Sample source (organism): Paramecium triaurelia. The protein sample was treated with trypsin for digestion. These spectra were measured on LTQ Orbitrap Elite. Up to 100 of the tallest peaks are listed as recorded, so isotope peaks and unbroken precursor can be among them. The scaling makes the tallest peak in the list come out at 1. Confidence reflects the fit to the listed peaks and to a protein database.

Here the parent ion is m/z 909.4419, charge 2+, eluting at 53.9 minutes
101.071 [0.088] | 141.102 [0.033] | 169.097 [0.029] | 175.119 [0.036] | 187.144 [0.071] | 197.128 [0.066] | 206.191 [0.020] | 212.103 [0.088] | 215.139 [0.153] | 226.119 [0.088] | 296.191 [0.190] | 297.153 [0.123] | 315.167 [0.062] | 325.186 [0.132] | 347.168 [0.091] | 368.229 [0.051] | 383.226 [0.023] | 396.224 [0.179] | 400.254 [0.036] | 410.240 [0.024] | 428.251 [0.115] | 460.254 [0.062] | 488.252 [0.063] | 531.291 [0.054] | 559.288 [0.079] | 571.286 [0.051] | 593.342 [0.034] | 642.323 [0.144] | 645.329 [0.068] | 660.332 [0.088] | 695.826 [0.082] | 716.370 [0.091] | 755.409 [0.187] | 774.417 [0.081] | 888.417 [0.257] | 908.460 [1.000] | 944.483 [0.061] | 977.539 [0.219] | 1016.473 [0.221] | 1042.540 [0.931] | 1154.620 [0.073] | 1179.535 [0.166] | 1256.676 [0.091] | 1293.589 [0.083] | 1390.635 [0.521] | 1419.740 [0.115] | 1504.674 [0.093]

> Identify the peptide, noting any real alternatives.
LTVNPNYQGDAGQLGDR
Estimated probability: 0.99

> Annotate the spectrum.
[(1390.635, "y13+"), (888.417, "y9+"), (1016.473, "y10+"), (296.191, "b3-H2O+"), (1179.535, "y11+"), (215.139, "b2+"), (297.153, "internal TVN-H2O"), (428.251, "b4+"), (1504.674, "y14+"), (347.168, "y3+"), (716.370, "y7+"), (101.071, "imm Q"), (212.103, "internal NP"), (1293.589, "y12+"), (695.826, "y13++"), (187.144, "a2+"), (645.329, "y6+"), (197.128, "b2-H2O+"), (315.167, "internal TVN"), (460.254, "y4+"), (571.286, "y5-NH3+"), (400.254, "a4+"), (175.119, "y1+"), (410.240, "b4-H2O+")]

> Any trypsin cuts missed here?
No, none.

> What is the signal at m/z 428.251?
Assignment for m/z 428.251: b4+, i.e. the first 4 residues (LTVN), charge 1+.